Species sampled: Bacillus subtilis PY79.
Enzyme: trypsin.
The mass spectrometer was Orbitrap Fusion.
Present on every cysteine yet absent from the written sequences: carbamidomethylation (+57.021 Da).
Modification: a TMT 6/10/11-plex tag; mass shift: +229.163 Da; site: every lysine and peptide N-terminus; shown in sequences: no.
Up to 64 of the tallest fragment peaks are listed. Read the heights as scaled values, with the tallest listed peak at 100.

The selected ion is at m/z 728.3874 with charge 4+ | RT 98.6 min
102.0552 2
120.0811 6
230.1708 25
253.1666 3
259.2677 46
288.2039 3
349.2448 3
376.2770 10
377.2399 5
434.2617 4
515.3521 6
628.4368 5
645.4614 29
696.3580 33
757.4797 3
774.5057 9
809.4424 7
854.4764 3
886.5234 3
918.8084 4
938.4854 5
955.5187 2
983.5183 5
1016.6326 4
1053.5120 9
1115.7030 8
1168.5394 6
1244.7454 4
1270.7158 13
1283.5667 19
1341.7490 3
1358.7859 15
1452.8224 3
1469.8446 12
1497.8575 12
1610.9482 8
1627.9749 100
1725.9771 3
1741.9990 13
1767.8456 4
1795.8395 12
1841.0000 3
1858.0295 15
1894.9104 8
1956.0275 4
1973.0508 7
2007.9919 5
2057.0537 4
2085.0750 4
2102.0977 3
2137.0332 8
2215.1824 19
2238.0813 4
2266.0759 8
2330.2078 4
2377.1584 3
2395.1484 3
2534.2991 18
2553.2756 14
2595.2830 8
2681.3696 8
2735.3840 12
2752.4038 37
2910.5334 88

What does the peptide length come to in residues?
Residues: 20.

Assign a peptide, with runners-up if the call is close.
FGFDIEDDDIRNEVLEELRK
Assignment confidence: 0.99

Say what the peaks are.
1627.9749: y11 | 2910.5334: precursor | 696.3580: b4 | 645.4614: y3 | 230.1708: cleaved tag | 2215.1824: y16 | 1283.5667: b9 | 2534.2991: y19 | 1358.7859: y9 | 1858.0295: y13 | 1795.8395: b13 | 1497.8575: y10-17 | 376.2770: y1 | 1053.5120: b7 | 774.5057: y4 | 1610.9482: y11-17 | 1894.9104: b14 | 2266.0759: b17 | 1115.7030: y7 | 2137.0332: b16 | 1973.0508: y14 | 809.4424: b5 | 1168.5394: b8 | 515.3521: y2-17 | 120.0811: F immonium | 628.4368: y3-17 | 938.4854: b6 | 2007.9919: b15 | 377.2399: b1 | 1767.8456: a13 | 1244.7454: y8 | 434.2617: b2 | 1016.6326: y6 | 2238.0813: a17 | 2085.0750: y15-17 | 2330.2078: y17 | 1956.0275: y14-17 | 757.4797: y4-17 | 349.2448: a1 | 2102.0977: y15 | 886.5234: y5-17 | 1725.9771: y12-17 | 1841.0000: y13-17 | 102.0552: E immonium

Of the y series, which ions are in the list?
y1, y3, y4, y6, y7, y8, y9, y11, y13, y14, y15, y16, y17 and y19.